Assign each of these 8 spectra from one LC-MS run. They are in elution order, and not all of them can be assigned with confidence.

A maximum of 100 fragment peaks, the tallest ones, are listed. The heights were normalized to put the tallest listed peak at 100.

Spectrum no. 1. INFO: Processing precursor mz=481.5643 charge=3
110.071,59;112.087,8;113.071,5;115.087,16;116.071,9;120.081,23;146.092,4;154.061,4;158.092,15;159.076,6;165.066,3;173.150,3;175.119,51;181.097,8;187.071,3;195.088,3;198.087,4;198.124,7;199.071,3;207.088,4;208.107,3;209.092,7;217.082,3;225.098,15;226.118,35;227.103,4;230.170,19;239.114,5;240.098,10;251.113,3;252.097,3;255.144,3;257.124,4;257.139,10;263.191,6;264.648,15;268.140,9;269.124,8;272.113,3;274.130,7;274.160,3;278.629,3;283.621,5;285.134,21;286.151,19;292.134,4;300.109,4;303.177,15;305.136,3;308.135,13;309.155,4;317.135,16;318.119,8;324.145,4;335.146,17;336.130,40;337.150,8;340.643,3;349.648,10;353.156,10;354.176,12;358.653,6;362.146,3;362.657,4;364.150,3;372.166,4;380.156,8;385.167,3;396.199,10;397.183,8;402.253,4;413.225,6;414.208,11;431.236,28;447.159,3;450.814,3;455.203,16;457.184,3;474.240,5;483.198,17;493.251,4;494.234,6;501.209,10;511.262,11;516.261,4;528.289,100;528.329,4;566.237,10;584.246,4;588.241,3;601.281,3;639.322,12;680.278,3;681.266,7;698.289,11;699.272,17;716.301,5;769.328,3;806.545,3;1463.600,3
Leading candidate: QSHFTDAQPQQR - almost certain
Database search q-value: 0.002
Ion assignments: y1 (175.12), y2 (303.18), y3 (431.24), y4 (528.29), y4++ (264.65), b3 (353.16), b6 (716.30), b6++ (358.65), y1-NH3 (158.09), y2-NH3 (286.15), y3-H2O (413.23), y3-NH3 (414.21), y4-NH3 (511.26), y5-NH3 (639.32), b2-H2O (198.09), b2-NH3 (199.07), b3-H2O (335.15), b3-NH3 (336.13), b4-NH3 (483.20), b5-NH3 (584.25), b5-H2O++ (292.13), b6-H2O (698.29), b6-NH3 (699.27), b6-H2O++ (349.65), b7-H2O (769.33), b7-H2O++ (385.17), int DA-CO (159.08), int DA (187.07), int QP-CO (198.12), int SH-H2O (207.09), int TD (217.08), int SH (225.10), int QP (226.12), int QQ (257.12), int HF-CO (257.14), int HF (285.13), int QPQ (354.18), int FTD (364.15), int SHF (372.17), int HFTD (501.21), immonium H (110.07), immonium R-NH3 (112.09), immonium F (120.08)

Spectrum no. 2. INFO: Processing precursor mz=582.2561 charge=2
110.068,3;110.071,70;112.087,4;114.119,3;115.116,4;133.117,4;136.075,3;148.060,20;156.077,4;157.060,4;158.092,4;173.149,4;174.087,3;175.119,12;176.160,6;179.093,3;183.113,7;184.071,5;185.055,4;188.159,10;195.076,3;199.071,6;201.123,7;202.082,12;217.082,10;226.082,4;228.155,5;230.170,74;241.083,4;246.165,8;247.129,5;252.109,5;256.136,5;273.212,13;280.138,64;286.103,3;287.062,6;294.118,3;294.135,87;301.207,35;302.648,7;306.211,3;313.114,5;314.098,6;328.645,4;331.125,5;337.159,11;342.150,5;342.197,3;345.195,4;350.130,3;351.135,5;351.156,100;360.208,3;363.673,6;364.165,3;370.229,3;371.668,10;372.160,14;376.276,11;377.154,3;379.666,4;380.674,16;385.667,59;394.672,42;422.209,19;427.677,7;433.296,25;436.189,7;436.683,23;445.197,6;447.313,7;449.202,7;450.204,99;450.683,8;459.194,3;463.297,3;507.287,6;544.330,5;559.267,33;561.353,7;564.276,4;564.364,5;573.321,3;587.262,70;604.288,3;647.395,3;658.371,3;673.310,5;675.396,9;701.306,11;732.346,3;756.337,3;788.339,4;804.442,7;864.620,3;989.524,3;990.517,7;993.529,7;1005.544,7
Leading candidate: [+229.1629]-AC[+45.9877]HNSEVE - more likely than not
Ion assignments: y1 (148.06), y2 (247.13), b1 (301.21), b2 (450.20), b3 (587.26), b4 (701.31), b4++ (351.16), b5 (788.34), b5++ (394.67), b6++ (459.19), y4-H2O (445.20), b4-H2O++ (342.15), b5-H2O++ (385.67), b6-NH3++ (450.68), a1 (273.21), a2 (422.21), a3 (559.27), a4 (673.31), int NS-CO (174.09), int NS-H2O (184.07), int SE-H2O (199.07), int NS (202.08), int SE (217.08), int HN (252.11), int C[+45.9877]H (287.06), int NSE-H2O (313.11), int NSE (331.13), immonium H (110.07), tag ion (230.17)

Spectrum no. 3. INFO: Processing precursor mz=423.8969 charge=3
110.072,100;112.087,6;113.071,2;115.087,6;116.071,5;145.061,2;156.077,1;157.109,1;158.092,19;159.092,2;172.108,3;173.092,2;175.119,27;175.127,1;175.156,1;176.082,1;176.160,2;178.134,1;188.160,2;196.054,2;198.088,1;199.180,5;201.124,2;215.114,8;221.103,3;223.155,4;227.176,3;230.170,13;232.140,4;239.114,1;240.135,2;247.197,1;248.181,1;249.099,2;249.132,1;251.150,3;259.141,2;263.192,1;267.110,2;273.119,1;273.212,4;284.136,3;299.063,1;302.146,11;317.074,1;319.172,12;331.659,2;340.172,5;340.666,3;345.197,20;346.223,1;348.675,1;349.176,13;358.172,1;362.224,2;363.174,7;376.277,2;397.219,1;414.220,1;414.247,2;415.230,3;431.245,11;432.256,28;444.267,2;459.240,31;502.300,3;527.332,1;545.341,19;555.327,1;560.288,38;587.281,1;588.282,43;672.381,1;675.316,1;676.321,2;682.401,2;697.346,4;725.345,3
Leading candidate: (tmt)-N(deam)NEHLLSGR - highly likely
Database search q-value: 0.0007
Ion assignments: y1 (175.12), y2 (232.14), y3 (319.17), y4 (432.26), y5 (545.34), y6 (682.40), b1 (345.20), b2 (459.24), b3 (588.28), b4 (725.35), b4++ (363.17), y1-H2O (157.11), y1-NH3 (158.09), y2-NH3 (215.11), y3-NH3 (302.15), y4-H2O (414.25), y4-NH3 (415.23), y5-H2O (527.33), y7-H2O++ (397.22), a2 (431.25), a3 (560.29), a4 (697.35), int SG (145.06), int LL-CO (199.18), int LS (201.12), int HL-CO (223.16), int LL (227.18), int EH-CO (239.11), int EH-H2O (249.10), int HL (251.15), int EH (267.11), immonium H (110.07), immonium R-NH3 (112.09), tag ion (230.17)

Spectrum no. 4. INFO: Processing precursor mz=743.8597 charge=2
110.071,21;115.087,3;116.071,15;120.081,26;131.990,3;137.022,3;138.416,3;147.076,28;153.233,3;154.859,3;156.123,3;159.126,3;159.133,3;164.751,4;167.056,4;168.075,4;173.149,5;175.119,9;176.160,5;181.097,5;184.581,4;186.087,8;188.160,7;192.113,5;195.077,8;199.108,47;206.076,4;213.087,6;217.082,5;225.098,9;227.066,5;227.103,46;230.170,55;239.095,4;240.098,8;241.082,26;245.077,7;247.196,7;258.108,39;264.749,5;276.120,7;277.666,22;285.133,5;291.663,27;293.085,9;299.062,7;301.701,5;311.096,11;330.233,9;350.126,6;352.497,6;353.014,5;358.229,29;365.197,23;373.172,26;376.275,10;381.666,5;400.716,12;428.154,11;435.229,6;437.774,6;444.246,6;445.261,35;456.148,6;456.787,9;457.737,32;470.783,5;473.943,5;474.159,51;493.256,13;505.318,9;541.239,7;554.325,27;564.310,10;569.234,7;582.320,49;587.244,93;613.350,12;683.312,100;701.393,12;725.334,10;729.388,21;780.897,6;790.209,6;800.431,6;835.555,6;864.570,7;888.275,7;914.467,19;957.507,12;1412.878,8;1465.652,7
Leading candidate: (tmt)-QSHFANAEPEQ - almost certain
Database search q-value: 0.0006
Peptide ends: one end was not made by the enzyme
Ion assignments: y1 (147.08), y2 (276.12), y3 (373.17), b1 (358.23), b2 (445.26), b3 (582.32), b4 (729.39), b5 (800.43), b5++ (400.72), b6 (914.47), b6++ (457.74), b7++ (493.26), y2-H2O (258.11), b3-H2O (564.31), a1 (330.23), a3 (554.33), a4 (701.39), immonium H (110.07), immonium F (120.08), tag ion (230.17)

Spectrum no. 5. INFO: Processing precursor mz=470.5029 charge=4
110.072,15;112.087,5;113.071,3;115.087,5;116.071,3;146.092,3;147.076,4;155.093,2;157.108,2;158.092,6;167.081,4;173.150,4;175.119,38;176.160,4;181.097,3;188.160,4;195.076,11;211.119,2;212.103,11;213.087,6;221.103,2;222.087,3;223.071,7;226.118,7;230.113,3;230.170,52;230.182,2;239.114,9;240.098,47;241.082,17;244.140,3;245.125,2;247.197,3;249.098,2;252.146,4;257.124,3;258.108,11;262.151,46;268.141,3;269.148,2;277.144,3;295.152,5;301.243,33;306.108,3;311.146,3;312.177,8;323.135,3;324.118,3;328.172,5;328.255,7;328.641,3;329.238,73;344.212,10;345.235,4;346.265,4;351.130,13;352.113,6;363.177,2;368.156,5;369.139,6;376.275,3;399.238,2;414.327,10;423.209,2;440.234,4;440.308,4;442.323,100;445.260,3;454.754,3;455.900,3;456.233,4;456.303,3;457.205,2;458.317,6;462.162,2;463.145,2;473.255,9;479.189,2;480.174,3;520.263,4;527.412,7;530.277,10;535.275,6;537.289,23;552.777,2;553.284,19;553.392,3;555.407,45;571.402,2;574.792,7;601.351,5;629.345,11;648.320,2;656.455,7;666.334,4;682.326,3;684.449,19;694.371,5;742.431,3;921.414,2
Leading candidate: unidentified

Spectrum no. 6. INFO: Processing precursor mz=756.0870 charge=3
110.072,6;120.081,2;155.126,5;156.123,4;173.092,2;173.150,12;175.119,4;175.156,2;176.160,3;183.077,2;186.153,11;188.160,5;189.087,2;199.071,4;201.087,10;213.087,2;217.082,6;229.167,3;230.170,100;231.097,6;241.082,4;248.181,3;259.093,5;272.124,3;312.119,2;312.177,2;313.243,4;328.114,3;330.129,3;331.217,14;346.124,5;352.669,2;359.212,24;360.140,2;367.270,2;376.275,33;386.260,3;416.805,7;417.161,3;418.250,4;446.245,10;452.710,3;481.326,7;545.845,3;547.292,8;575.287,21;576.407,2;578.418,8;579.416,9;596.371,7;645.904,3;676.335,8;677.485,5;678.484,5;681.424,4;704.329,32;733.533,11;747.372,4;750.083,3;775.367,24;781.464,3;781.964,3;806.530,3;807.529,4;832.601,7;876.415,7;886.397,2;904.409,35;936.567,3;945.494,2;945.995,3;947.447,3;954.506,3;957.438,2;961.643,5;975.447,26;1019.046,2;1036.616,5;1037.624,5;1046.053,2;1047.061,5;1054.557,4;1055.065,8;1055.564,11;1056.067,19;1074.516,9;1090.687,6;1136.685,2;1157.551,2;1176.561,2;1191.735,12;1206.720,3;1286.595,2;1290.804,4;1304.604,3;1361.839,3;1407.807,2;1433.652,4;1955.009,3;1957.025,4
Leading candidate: (tmt)-ESEEAEAVTEEVK(tmt)K(tmt) isolated at M+1 - almost certain
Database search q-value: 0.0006
Ion assignments: y1 (376.28), y2 (733.53), y2++ (367.27), y3 (832.60), y3++ (416.81), y4 (961.64), y4++ (481.33), y5 (1090.69), y5++ (545.85), y6 (1191.74), y6++ (596.37), y7 (1290.80), y7++ (645.90), y8 (1361.84), y8++ (681.42), y10++ (781.46), b1 (359.21), b2 (446.25), b3 (575.29), b4 (704.33), b5 (775.37), b6 (904.41), b7 (975.45), b8 (1074.52), b10 (1304.60), b11 (1433.65), b13++ (945.49), b6-H2O (886.40), b7-H2O (957.44), b9-H2O (1157.55), b10-H2O (1286.60), a1 (331.22), a2 (418.25), a3 (547.29), a4 (676.34), a5 (747.37), a6 (876.42), a7 (947.45), prec-NH3+++ (750.08), int EA-CO (173.09), int EA-H2O (183.08), int SE-CO (189.09), int SE-H2O (199.07), int EA (201.09), int TE-H2O (213.09), int SE (217.08), int TE (231.10), int EE-H2O (241.08), int EE (259.09), int AEA (272.12), int EEA-H2O (312.12), int SEE-H2O (328.11), int EEA (330.13), int SEE (346.12), int TEE (360.14), int SEEA (417.16), tag ion (230.17), y10++ 13C (781.96), b13++ 13C (946.00)

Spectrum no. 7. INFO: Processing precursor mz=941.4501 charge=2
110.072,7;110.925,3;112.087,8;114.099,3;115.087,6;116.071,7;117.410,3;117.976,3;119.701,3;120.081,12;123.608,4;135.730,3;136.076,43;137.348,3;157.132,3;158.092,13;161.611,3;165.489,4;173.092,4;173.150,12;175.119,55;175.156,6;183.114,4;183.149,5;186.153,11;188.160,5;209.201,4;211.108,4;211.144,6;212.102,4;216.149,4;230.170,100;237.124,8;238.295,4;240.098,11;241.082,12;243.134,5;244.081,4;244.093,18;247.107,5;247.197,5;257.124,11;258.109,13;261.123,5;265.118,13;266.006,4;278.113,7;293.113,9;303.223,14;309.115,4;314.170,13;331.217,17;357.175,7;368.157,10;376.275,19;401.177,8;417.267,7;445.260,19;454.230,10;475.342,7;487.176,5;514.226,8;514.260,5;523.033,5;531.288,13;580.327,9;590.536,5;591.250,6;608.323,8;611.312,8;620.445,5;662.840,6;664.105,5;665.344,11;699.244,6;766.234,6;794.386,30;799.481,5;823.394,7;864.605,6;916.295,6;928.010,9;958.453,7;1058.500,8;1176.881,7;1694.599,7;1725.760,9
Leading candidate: (tmt)-TNYGEYTYENLER isolated at M+1 - almost certain
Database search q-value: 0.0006
Ion assignments: y1 (175.12), y4 (531.29), y6 (823.39), b1 (331.22), b2 (445.26), b3 (608.32), b4 (665.34), b5 (794.39), b7 (1058.50), y1-NH3 (158.09), y4-NH3 (514.26), a1 (303.22), a2 (417.27), a3 (580.33), int ENL (357.18), immonium R-NH3 (112.09), immonium Y (136.08), tag ion (230.17)

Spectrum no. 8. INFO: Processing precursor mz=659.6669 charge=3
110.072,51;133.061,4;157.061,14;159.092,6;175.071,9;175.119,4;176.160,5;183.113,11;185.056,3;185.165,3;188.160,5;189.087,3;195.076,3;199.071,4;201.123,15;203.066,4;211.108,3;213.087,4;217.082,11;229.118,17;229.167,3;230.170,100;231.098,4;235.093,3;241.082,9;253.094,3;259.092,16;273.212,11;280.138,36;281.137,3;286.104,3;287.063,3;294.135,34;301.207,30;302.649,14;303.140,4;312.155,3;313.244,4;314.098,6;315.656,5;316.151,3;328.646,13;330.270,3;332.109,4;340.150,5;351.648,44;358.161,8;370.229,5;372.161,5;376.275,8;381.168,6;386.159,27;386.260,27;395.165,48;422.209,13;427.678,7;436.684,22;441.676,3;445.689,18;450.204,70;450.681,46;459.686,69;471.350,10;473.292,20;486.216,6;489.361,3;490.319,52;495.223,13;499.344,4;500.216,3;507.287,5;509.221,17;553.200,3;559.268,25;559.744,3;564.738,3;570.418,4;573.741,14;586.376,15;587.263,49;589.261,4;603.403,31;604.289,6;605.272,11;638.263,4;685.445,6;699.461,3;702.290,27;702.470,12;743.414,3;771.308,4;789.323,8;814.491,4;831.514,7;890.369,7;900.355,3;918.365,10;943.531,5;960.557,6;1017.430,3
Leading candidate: [+229.1629]-AC[+45.9877]HN[+0.9840]SEVEEVIK[+229.1629]N - highly likely
Ion assignments: y1 (133.06), y2 (490.32), y3 (603.40), y4 (702.47), y5 (831.51), y6 (960.56), b1 (301.21), b2 (450.20), b3 (587.26), b3++ (294.14), b4 (702.29), b4++ (351.65), b5 (789.32), b5++ (395.17), b6 (918.37), b6++ (459.69), b7 (1017.43), b7++ (509.22), b8++ (573.74), b9++ (638.26), y2-NH3 (473.29), y3-NH3 (586.38), y4-NH3 (685.45), y5-NH3 (814.49), y6-NH3 (943.53), b5-H2O (771.31), b5-H2O++ (386.16), b6-H2O (900.36), b6-H2O++ (450.68), b7-H2O++ (500.22), b8-H2O++ (564.74), a1 (273.21), a2 (422.21), a3 (559.27), a6 (890.37), int N[+0.9840]S-CO (175.07), int N[+0.9840]S-H2O (185.06), int SE-CO (189.09), int SE-H2O (199.07), int EV-CO (201.12), int N[+0.9840]S (203.07), int EV-H2O (211.11), int SE (217.08), int EV (229.12), int EE-CO (231.10), int EE-H2O (241.08), int HN[+0.9840] (253.09), int EE (259.09), int C[+45.9877]H (287.06), int N[+0.9840]SE-H2O (314.10), int SEV (316.15), int N[+0.9840]SE (332.11), int EVE-H2O (340.15), int EVE (358.16), int IK[+229.1629] (471.35), int VIK[+229.1629] (570.42), int EVIK[+229.1629] (699.46), immonium H (110.07), tag ion (230.17)

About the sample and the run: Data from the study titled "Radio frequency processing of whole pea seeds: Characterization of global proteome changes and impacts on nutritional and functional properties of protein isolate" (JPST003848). The specimen is from Lathyrus oleraceus subsp. oleraceus. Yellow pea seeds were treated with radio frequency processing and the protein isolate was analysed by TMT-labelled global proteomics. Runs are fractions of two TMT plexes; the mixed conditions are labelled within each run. The sample: material: seed protein isolate. The peptides result from digestion with trypsin. The mass spectrometer used was Q Exactive, with HCD as the fragmentation method.